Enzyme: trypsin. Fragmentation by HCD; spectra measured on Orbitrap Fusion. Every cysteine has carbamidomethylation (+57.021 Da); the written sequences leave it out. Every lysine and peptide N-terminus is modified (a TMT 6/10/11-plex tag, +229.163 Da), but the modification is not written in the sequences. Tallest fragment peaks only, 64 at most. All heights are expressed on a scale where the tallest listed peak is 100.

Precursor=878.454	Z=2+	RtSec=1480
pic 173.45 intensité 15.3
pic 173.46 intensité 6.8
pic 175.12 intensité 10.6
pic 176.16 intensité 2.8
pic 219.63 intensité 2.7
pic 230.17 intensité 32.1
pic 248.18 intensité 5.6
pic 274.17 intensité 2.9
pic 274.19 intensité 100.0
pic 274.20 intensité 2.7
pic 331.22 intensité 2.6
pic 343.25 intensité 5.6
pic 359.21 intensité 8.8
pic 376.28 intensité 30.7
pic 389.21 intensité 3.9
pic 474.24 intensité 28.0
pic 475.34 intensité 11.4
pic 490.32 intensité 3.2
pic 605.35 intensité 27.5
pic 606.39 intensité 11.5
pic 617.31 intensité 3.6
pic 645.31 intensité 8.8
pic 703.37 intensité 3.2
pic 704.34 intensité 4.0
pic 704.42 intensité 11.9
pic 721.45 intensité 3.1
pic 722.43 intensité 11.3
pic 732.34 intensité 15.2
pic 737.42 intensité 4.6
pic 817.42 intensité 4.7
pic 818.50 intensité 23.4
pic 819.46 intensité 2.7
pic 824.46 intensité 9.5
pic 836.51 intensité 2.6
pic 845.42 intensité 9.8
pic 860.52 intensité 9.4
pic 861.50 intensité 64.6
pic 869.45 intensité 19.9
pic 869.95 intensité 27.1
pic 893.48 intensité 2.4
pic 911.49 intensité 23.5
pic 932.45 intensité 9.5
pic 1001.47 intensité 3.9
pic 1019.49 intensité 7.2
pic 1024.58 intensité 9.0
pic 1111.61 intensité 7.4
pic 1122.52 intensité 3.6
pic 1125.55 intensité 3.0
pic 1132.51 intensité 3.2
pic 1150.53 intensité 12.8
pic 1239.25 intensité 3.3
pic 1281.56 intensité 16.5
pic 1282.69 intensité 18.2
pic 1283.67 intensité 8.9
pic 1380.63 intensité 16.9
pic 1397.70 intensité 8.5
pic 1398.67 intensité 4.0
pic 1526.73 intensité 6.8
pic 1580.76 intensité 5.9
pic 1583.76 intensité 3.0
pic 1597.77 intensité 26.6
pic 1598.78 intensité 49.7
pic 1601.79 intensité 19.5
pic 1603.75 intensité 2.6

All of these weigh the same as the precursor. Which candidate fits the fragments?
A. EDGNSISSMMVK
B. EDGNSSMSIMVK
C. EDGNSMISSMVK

Candidate A: EDGNSISSMMVK. The b and y ion matches total 19 for A, 14 for B and 14 for C.

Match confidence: firm, 99%
Identified fragments: 376.28 -> y1, 475.34 -> y2, 606.39 -> y3, 737.42 -> y4, 824.46 -> y5, 911.49 -> y6, 1024.58 -> y7, 1111.61 -> y8, 1397.70 -> y11, 359.21 -> b1, 474.24 -> b2, 645.31 -> b4, 732.34 -> b5, 845.42 -> b6, 932.45 -> b7, 1019.49 -> b8, 1150.53 -> b9, 1281.56 -> b10, 1380.63 -> b11, 893.48 -> y6-H2O, 1001.47 -> b8-H2O, 1132.51 -> b9-H2O, 331.22 -> a1, 617.31 -> a4, 704.34 -> a5, 817.42 -> a6, 869.45 -> precursor-H2O++, 869.95 -> precursor-NH3++, 230.17 -> cleaved tag